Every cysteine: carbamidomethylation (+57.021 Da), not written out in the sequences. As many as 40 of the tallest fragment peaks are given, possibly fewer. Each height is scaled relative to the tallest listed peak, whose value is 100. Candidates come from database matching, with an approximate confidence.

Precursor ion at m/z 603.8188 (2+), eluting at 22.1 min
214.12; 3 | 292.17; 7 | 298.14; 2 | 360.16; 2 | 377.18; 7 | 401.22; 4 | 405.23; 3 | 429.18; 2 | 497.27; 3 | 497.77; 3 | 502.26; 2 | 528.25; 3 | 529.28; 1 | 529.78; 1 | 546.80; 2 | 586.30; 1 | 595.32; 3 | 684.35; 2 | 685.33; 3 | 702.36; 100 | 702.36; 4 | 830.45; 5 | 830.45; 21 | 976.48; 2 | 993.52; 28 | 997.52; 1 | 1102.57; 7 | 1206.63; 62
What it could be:
* NVYKPAEMVR (firm)
Modifications: none
Formula: C53H87N15O15S
Theoretical neutral mass: 1205.6227 Da
Error: +0.3 ppm
Intensity explained: 88%
Cleavages seen: 5 of 9
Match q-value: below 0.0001
Protein match: UDP-glucose 6-dehydrogenase (CCNA_02465, A0A0H3C9U8)
Species: Caulobacter vibrioides
Neutral mass: 1205.623 Da
Stretches of unproven order: P5-E7, M8-R10
Peak identities:
214.12; 3 [b2+] | 292.17; 7 [YK internal] | 298.14; 2 [?] | 360.16; 2 [b3-NH3+] | 377.18; 7 [b3+] | 401.22; 4 [?] | 405.23; 3 [y3+] | 429.18; 2 [PAEM internal] | 497.27; 3 [y8++] | 497.77; 3 [?] | 502.26; 2 [?] | 528.25; 3 [PAEMV internal] | 529.28; 1 [?] | 529.78; 1 [?] | 546.80; 2 [y9++] | 586.30; 1 [?] | 595.32; 3 [?] | 684.35; 2 [y6-H2O+] | 685.33; 3 [y6-NH3+] | 702.36; 100 [y6+] | 702.36; 4 [?] | 830.45; 5 [?] | 830.45; 21 [y7+] | 976.48; 2 [y8-NH3+] | 993.52; 28 [y8+] | 997.52; 1 [?] | 1102.57; 7 [?] | 1206.63; 62 [precursor+]

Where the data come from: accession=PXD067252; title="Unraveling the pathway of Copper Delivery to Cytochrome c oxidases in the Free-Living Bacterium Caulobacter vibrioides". The sample is from Caulobacter vibrioides NA1000. Experimental condition: strain: NA1000; material: whole cells. Enzyme: trypsin. Spectra from timsTOF Pro.